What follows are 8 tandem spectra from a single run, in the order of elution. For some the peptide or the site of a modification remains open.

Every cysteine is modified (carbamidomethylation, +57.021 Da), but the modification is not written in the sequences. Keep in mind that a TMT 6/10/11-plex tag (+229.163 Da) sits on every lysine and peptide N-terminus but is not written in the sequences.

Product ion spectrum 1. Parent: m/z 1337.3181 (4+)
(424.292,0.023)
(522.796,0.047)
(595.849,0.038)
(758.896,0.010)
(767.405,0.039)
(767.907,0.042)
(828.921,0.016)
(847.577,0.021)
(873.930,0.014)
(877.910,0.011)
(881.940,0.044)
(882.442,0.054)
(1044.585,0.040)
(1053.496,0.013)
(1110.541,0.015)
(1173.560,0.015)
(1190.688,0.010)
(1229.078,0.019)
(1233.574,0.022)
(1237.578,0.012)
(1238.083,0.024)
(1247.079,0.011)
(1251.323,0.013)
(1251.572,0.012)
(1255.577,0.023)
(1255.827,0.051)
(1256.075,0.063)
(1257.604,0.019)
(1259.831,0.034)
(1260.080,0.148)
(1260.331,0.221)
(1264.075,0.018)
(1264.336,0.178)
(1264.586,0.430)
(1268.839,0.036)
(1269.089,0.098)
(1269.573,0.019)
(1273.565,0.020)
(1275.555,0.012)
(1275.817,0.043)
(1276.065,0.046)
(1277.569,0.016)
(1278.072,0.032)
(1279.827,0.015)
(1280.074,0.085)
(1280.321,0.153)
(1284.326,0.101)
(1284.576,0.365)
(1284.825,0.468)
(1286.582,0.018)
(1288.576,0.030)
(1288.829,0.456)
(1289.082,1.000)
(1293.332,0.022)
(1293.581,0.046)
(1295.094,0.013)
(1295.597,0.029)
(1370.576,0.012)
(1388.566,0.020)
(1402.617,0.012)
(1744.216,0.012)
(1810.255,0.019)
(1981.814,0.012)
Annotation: 847.577: y3, 424.292: y3²⁺, 1190.688: y6, 595.849: y6²⁺, 767.405: y9²⁺, 881.940: y11²⁺, 1053.496: y14²⁺, 1286.582: y18²⁺, 1044.585: b5, 522.796: b5²⁺, 877.910: b11²⁺, 758.896: y9-NH3²⁺, 1237.578: y18-H3PO4²⁺, 1277.569: y18-H2O²⁺, 1295.094: y19-H3PO4²⁺, 828.921: b11-H3PO4²⁺, 767.907: y9²⁺ 13C, 882.442: y11²⁺ 13C, 1238.083: y18-H3PO4²⁺ 13C, 1278.072: y18-H2O²⁺ 13C, 1295.597: y19-H3PO4²⁺ 13C
Assignment: KNNNDSNLS(+79.97)NDEEEHS(+79.97)VDDEGS(+79.97)INNDNDNNDNNDNKK
ID confidence: weak
Also possible: KNNNDS(+79.97)NLSNDEEEHS(+79.97)VDDEGS(+79.97)INNDNDNNDNNDNKK (weak)
These differ only in where the modification sits.

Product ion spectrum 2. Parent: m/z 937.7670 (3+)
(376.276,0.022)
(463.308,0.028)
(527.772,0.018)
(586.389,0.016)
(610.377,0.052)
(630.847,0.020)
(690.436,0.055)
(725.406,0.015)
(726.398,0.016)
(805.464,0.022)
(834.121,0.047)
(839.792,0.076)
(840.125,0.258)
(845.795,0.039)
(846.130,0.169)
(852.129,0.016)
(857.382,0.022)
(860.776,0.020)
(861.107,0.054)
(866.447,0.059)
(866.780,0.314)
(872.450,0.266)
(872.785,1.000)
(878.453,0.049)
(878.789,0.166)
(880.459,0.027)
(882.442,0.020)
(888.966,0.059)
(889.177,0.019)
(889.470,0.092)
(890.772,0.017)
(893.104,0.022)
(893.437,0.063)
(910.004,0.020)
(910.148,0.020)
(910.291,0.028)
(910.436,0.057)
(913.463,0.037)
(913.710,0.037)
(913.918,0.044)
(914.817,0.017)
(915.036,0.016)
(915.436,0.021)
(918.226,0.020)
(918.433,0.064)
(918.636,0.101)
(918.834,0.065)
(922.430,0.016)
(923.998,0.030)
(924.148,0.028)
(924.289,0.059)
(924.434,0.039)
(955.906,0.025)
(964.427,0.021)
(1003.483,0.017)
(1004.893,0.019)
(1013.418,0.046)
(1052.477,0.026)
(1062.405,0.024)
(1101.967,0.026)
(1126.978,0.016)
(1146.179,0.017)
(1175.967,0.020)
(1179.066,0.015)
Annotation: -
Assignment: unidentified

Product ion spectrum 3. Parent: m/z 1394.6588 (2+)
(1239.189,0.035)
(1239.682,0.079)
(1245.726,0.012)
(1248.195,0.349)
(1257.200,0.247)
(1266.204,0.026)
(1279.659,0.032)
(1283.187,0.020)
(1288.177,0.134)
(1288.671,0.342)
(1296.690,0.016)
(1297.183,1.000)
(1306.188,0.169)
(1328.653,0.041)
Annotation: -
Assignment: NNNS(+79.97)KNS(+79.97)S(+79.97)HLYNEIVK
ID confidence: very weak
Also possible: NNNS(+79.97)KNSS(+79.97)HLY(+79.97)NEIVK (very weak)
These differ only in where the modification sits.

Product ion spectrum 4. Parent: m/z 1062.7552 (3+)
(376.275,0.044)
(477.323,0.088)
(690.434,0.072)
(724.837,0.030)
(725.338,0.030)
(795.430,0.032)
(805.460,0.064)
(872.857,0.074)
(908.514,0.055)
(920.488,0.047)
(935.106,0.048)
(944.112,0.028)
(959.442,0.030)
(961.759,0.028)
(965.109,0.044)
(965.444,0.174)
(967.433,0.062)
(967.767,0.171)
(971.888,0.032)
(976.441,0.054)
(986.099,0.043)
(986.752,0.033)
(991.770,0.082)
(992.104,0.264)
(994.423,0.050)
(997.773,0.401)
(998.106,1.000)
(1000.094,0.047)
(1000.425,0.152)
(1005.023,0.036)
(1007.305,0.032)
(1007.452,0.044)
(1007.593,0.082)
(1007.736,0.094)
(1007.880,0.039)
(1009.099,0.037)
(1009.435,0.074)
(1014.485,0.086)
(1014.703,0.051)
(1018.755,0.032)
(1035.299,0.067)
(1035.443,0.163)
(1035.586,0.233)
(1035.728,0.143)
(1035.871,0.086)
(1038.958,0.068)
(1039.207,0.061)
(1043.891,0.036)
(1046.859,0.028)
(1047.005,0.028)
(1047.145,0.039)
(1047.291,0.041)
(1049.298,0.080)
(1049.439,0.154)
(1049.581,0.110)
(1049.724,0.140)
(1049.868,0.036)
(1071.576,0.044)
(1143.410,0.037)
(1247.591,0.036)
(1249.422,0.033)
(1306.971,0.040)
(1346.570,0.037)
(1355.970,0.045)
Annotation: 376.275: y1, 477.323: y2, 690.434: y4, 805.460: y5, 920.488: y6, 795.430: b5, 908.514: b6, 1071.576: b7, 1247.591: y9-H3PO4
Assignment: SLNNHIYCS(+79.97)M(+15.99)S(+79.97)ES(+79.97)EEDDNVTK
ID confidence: strong
Also possible: none found
Molecular formula: C115[13C]8H197N30[15N]2O56P3S2 | Theoretical neutral mass: 3185.2415 Da | Precursor error: +0.7 ppm

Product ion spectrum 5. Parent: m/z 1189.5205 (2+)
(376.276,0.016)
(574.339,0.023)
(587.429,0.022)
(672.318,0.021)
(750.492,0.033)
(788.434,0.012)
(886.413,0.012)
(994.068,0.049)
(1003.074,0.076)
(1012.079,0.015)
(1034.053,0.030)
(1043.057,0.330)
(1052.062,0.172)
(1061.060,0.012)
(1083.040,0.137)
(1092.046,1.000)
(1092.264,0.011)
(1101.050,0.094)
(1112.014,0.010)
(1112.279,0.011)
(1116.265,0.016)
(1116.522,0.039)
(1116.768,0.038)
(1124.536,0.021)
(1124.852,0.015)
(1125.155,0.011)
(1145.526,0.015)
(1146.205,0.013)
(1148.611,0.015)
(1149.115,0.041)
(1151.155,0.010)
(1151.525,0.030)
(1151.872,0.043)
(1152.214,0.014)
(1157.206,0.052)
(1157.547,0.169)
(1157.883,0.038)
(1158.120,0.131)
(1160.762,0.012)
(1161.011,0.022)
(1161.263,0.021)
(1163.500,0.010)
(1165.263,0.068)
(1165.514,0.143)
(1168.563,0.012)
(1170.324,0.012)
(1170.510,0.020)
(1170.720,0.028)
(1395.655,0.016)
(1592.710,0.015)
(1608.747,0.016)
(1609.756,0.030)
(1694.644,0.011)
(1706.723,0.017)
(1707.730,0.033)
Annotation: 376.276: y1, 672.318: y3, 886.413: y5, 587.429: b1, 750.492: b2, 1706.723: b9, 574.339: y3-H3PO4, 788.434: y5-H3PO4, 1608.747: b9-H3PO4, 1609.756: b9-H3PO4 13C, 1707.730: b9 13C
Assignment: KYS(+79.97)NS(+79.97)T(+79.97)IVDS(+79.97)EK
ID confidence: moderate
Also possible: none found

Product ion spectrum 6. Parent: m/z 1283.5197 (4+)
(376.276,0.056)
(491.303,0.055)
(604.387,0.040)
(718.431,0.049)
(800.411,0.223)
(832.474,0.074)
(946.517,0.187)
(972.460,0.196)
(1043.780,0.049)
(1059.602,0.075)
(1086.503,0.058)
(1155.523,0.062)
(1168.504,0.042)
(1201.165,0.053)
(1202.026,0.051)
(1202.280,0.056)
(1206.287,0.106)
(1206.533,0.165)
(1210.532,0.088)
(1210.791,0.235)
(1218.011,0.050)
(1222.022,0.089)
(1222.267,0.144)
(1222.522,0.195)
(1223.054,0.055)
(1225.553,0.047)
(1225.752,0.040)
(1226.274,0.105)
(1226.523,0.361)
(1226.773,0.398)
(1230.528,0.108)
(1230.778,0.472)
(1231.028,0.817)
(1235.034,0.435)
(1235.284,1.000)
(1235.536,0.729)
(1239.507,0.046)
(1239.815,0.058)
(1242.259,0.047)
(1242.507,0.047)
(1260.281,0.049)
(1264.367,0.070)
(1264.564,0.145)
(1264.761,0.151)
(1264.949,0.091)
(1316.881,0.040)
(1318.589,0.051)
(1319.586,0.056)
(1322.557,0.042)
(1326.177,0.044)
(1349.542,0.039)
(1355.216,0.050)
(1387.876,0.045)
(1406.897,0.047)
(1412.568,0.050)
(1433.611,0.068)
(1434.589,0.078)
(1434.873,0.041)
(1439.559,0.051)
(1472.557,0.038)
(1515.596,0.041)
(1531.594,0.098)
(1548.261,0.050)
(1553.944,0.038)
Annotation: 376.276: y1, 491.303: y2, 604.387: y3, 718.431: y4, 832.474: y5, 946.517: y6, 1059.602: y7, 800.411: b5, 972.460: b7, 1086.503: b8, 1531.594: b11, 1155.523: b9-H3PO4, 1318.589: b10-H3PO4, 1433.611: b11-H3PO4, 1319.586: b10-H3PO4 13C
Assignment: LNNNDGDNS(+79.97)YDNENDMINNDYNERHS(+79.97)GNNS(+79.97)YINNNLDK
ID confidence: weak
Also possible: LNNNDGDNS(+79.97)YDNENDMINNDYNERHSGNNS(+79.97)Y(+79.97)INNNLDK (very weak); LNNNDGDNS(+79.97)YDNENDMINNDYNERHS(+79.97)GNNSY(+79.97)INNNLDK (very weak); LNNNDGDNS(+79.97)YDNENDMINNDY(+79.97)NERHSGNNS(+79.97)YINNNLDK (very weak)
These differ only in where the modification sits.

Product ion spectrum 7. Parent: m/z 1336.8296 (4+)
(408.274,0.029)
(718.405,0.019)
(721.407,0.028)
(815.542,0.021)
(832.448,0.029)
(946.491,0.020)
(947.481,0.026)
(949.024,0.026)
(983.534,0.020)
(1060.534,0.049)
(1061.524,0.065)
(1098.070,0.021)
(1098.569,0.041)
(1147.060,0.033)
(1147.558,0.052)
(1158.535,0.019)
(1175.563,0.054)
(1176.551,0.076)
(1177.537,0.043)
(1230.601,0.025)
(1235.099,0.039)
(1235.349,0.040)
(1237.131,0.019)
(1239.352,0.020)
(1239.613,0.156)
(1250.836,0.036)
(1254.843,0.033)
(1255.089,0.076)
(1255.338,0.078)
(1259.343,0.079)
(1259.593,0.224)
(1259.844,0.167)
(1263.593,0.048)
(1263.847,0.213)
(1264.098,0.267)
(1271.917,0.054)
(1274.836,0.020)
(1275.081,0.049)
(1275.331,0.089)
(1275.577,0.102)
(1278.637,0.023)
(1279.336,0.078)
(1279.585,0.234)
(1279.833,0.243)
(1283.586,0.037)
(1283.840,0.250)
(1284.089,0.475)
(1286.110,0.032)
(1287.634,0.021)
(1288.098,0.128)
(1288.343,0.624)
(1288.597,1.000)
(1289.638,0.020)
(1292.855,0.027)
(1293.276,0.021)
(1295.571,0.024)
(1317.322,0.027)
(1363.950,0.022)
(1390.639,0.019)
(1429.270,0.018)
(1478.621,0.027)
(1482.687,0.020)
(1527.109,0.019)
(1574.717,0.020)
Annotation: 718.405: y4, 832.448: y5, 946.491: y6, 1060.534: y7, 1175.563: y8, 815.542: b3, 408.274: b3²⁺, 949.024: b10²⁺, 1147.060: b13²⁺, 1158.535: y8-NH3, 721.407: b9-H3PO4²⁺, 983.534: b11-H3PO4²⁺, 1098.070: b13-H3PO4²⁺, 1098.569: b13-H3PO4²⁺ 13C, 1147.558: b13²⁺ 13C
Assignment: KLDNTNES(+79.97)VKS(+79.97)NDNYTYES(+79.97)DVS(+79.97)DTNNTIDNNNNNNK
ID confidence: very weak
Also possible: KLDNTNES(+79.97)VKS(+79.97)NDNYTYESDVS(+79.97)DT(+79.97)NNTIDNNNNNNK (very weak); KLDNTNES(+79.97)VKS(+79.97)NDNYT(+79.97)YESDVS(+79.97)DTNNTIDNNNNNNK (very weak); KLDNTNES(+79.97)VKS(+79.97)NDNYTYESDVS(+79.97)DTNNT(+79.97)IDNNNNNNK (very weak)
These differ only in where the modification sits.

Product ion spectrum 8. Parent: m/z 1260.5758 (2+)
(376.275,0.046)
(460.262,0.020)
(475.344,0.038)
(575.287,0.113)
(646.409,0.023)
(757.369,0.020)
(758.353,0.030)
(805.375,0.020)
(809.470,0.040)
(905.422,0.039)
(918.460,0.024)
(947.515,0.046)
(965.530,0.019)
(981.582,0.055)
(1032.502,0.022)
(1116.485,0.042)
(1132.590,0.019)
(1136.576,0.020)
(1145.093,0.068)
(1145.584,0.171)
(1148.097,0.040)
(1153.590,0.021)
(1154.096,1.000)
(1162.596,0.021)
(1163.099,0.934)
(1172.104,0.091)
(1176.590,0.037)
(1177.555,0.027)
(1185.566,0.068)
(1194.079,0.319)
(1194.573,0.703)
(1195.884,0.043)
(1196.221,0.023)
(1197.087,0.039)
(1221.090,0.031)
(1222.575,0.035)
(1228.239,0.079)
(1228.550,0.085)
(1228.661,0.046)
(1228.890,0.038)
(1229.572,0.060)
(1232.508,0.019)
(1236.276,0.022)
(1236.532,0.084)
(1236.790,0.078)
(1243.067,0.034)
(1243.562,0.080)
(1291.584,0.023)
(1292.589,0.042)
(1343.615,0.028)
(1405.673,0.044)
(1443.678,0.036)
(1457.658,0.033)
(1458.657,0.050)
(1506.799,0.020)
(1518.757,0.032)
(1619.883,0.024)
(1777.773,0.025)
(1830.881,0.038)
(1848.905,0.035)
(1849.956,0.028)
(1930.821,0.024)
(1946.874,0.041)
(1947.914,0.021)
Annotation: 376.275: y1, 475.344: y2, 646.409: y4, 809.470: y5, 1177.555: y8, 1291.584: y9, 460.262: b2, 575.287: b3, 1116.485: b7, 1229.572: b8, 1343.615: b9, 1457.658: b10, 965.530: y7-H3PO4, 758.353: b5-H3PO4, 905.422: b6-H3PO4, 1458.657: b10 13C
Assignment: TEN(+0.98)NS(+79.97)FLLNNS(+79.97)SYGNVK
ID confidence: strong
Also possible: none found
Molecular formula: C97[13C]8H166N24[15N]2O41P2 | Theoretical neutral mass: 2519.1388 Da | Precursor error: -0.7 ppm

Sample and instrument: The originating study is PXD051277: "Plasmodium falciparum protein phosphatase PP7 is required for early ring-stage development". Origin (species): Plasmodium falciparum 3D7. Experimental condition: strain: 3D7 DiCre PP7-HA:loxP; material: schizonts (saponin-lysed parasite pellet); medium: RPMI 1640 with Albumax II in human erythrocytes; extract: SMOAC phosphopeptide enrichment, basic reversed-phase fractionation; tmt channels: vehicle (DMSO) vs rapamycin-induced PP7 disruption, 5 each; fraction: fraction 4. Cleavage enzyme: trypsin. The instrument was Orbitrap Eclipse, and the fragmentation method was CID.